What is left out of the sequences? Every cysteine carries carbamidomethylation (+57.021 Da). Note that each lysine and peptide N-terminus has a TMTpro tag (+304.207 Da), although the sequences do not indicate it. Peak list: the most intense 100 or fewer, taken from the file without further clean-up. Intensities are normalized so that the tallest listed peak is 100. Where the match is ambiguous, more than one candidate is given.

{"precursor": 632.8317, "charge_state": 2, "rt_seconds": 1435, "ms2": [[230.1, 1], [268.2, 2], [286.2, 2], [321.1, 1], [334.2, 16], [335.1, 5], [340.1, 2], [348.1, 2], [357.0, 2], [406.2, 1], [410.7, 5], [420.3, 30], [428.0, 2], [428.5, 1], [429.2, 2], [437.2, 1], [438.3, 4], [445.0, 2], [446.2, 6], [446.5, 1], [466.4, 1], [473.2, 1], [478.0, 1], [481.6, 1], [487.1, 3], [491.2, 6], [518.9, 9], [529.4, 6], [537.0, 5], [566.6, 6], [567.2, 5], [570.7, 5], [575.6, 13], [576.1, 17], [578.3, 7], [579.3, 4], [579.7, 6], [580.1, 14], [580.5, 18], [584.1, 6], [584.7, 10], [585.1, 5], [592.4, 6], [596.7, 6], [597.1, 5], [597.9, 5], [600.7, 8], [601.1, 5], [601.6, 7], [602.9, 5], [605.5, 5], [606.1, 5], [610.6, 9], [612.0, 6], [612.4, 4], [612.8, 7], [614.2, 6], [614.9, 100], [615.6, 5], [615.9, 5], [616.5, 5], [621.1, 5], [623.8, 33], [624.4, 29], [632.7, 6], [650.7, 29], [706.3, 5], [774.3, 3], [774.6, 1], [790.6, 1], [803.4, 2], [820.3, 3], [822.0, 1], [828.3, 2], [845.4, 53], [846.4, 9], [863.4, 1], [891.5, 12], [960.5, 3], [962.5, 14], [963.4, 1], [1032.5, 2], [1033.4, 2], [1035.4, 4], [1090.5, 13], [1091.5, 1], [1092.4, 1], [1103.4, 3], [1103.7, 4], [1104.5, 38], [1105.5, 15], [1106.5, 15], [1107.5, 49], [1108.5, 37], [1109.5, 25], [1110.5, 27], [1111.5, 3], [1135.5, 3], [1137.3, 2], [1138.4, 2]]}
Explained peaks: 420.3 b1, 491.2 b2, 578.3 b3, 623.8 p-H2O++, 706.3 b4, 774.3 y7, 820.3 b5, 845.4 y8, 846.4 y8 M+1, 891.5 b6, 962.5 b7, 963.4 b7 M+1, 1090.5 b8, 1091.5 b8 M+1
Putative peptide: DASQNAAQR
Reliability: 99%
Species: Streptomyces formicae
Neutral mass: 1263.649 Da
Order not fixed by the main ion series: none

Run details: Sampled organism(s): Streptomyces formicae. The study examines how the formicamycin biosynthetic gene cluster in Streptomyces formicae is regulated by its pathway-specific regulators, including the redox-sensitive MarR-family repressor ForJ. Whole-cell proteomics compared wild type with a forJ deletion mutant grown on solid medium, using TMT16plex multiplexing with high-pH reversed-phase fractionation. Recorded for this sample: material: whole-cell biomass; medium: SFM agar; time: 5 days growth. Proteins were cut into peptides with trypsin. Acquisition: CID on Orbitrap Eclipse. Fragments were measured at unit resolution, so match them within 0.5 m/z.